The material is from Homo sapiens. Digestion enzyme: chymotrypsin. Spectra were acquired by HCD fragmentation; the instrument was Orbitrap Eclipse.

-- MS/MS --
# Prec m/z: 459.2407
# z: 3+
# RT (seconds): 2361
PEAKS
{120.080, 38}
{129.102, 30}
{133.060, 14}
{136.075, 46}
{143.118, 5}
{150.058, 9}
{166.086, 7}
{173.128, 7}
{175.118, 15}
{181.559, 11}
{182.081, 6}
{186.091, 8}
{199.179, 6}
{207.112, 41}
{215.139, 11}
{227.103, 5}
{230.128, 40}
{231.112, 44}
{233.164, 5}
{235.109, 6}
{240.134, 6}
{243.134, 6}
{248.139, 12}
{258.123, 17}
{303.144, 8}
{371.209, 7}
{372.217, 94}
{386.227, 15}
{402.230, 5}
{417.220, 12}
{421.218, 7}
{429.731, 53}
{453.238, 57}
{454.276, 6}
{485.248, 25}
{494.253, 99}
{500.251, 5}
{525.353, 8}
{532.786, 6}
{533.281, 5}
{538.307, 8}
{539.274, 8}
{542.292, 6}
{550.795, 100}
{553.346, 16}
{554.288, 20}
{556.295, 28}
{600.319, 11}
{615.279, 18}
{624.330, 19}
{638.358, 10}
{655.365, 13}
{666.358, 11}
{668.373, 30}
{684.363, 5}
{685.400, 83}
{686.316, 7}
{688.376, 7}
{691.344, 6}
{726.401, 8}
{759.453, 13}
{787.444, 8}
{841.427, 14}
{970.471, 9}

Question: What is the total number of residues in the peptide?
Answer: The peptide is 11 residues long.

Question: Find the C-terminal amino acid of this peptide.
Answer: Arginine, symbol R.

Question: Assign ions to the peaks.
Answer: y1 = 175.12 | y3 = 417.22 | y6^2+ = 372.22 | y7^2+ = 429.73 | y8^2+ = 494.25 | y9^2+ = 550.80 | y10^2+ = 624.33 | y4-NH3 = 556.30 | y5-NH3 = 655.37 | y6-NH3 = 726.40 | y7-NH3 = 841.43 | y7-NH3^2+ = 421.22 | y8-NH3 = 970.47 | y8-H2O^2+ = 485.25 | b2-H2O = 258.12 | b3-H2O = 371.21 | b4-H2O = 500.25 | b5-H2O = 615.28 | b6-H2O = 686.32 | a2 = 248.14 | p-H2O^3+ = 453.24 | int(LE-CO) = 215.14 | int(LE) = 243.13 | imm(F) = 120.08

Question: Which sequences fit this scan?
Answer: QFLEDAVRNQR
Probability correct: 0.99

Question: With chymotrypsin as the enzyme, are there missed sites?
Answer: 2, C-terminal to F2 and L3.

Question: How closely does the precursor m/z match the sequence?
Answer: The m/z should be 459.2407 in theory, so the error is -0.1 ppm.

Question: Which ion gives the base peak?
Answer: Peak at m/z 550.795, assigned y9^2+: the last 9 residues (LEDAVRNQR), charge 2+.